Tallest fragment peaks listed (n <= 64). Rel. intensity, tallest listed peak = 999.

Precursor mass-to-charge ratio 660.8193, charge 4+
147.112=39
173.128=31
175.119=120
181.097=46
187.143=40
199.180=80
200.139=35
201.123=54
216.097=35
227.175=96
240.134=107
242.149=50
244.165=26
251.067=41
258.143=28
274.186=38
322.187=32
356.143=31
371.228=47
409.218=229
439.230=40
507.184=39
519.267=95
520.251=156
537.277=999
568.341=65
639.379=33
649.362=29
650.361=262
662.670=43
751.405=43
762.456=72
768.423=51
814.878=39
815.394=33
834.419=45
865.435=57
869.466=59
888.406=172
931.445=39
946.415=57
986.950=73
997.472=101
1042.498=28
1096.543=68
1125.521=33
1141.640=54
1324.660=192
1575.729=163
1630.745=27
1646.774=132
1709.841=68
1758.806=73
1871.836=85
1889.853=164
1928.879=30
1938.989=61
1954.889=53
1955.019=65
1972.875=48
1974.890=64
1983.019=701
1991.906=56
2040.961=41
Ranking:
#1 EKLQEEM(+31.99)LQREEAENTLQSFR (confidence 85%)
#2 another sequence or form (confidence 15%)
Mods: dioxidation on M7
Molecular formula: C109H178N32O42S
Error: -0.6 ppm
Matched intensity: 51%
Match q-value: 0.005
Protein match: Vimentin (VIM, P08670)
Location: 187-207
Organism: Homo sapiens
Order taken from the database: E1-K2, Q4-E12
Ion assignments:
147.112=39 "none"
173.128=31 "none"
175.119=120 "y1"
181.097=46 "none"
187.143=40 "none"
199.180=80 "none"
200.139=35 "none"
201.123=54 "none"
216.097=35 "internal-NT"
227.175=96 "none"
240.134=107 "b2-H2O"
242.149=50 "internal-LQ"
244.165=26 "none"
251.067=41 "none"
258.143=28 "b2"
274.186=38 "none"
322.187=32 "y2"
356.143=31 "none"
371.228=47 "b3"
409.218=229 "y3"
439.230=40 "none"
507.184=39 "none"
519.267=95 "y4-H2O"
520.251=156 "y4-NH3"
537.277=999 "y4"
568.341=65 "none"
639.379=33 "none"
649.362=29 "none"
650.361=262 "y5"
662.670=43 "none"
751.405=43 "y6"
762.456=72 "none"
768.423=51 "none"
814.878=39 "b13-H2O++"
815.394=33 "none"
834.419=45 "none"
865.435=57 "none"
869.466=59 "none"
888.406=172 "b14++"
931.445=39 "none"
946.415=57 "none"
986.950=73 "b16-H2O++"
997.472=101 "none"
1042.498=28 "none"
1096.543=68 "none"
1125.521=33 "none"
1141.640=54 "none"
1324.660=192 "none"
1575.729=163 "b12"
1630.745=27 "none"
1646.774=132 "b13"
1709.841=68 "none"
1758.806=73 "none"
1871.836=85 "b15-H2O"
1889.853=164 "b15"
1928.879=30 "none"
1938.989=61 "none"
1954.889=53 "none"
1955.019=65 "none"
1972.875=48 "b16-H2O"
1974.890=64 "none"
1983.019=701 "none"
1991.906=56 "none"
2040.961=41 "none"

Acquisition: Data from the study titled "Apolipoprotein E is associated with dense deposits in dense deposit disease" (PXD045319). Organism: Homo sapiens. FFPE kidney sections; glomeruli laser-microdissected, heat-extracted in Tris/zwittergent, reduced (TCEP), alkylated, trypsin/LysC digested; nanoLC C18 80-min gradient, DDA on Orbitrap Exploris 480 or Q Exactive HF. Sample conditions: material: laser-microdissected glomeruli (FFPE kidney biopsy); clinical group: dense deposit disease. For digestion, trypsin was used.